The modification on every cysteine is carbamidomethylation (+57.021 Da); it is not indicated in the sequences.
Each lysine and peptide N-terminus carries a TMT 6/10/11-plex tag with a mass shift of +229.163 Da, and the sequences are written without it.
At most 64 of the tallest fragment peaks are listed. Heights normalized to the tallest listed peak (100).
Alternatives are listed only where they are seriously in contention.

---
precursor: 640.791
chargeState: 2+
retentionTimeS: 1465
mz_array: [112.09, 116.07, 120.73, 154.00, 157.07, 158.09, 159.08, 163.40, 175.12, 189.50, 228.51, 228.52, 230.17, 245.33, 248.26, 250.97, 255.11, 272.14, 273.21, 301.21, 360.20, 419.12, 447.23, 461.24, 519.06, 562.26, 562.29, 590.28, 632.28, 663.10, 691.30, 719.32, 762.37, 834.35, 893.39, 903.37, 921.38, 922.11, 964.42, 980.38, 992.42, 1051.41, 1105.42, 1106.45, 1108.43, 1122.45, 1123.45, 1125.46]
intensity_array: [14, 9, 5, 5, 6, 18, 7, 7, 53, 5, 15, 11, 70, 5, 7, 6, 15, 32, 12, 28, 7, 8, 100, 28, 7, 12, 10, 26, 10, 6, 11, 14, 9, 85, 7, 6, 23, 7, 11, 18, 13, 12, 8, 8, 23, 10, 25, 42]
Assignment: ACEEDSANR
Certainty: near certain, 99%
Runners-up: n/a
Calculated mass: 1279.5666 Da
Share of listed intensity explained: 72%
Bonds covered: 8 of 8
Protein: rDNA transcriptional regulator POL5 (POL5, P39985)
Protein's organism: Saccharomyces cerevisiae
Order not shown by the fragments: none
Marked peaks: imm(R-NH3) at 112.09, y1-NH3 at 158.09, internal SA at 159.08, y1 at 175.12, cleaved tag at 230.17, y2-NH3 at 272.14, a1 at 273.21, b1 at 301.21, y3 at 360.20, internal CEE at 419.12, y4 at 447.23, b2 at 461.24, y5 at 562.26, a3 at 562.29, b3 at 590.28, p-NH3++ at 632.28, y6 at 691.30, b4 at 719.32, b5 at 834.35, a6 at 893.39, b6-H2O at 903.37, b6 at 921.38, a7 at 964.42, y8 at 980.38, b7 at 992.42, b8 at 1106.45

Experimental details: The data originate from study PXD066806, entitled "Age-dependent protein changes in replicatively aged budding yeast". Taxonomy: Saccharomyces cerevisiae. Sample conditions: strain: BY4743 (diploid); material: isolated nuclei. The digestion used trypsin. The experiment used Q Exactive as its mass spectrometer.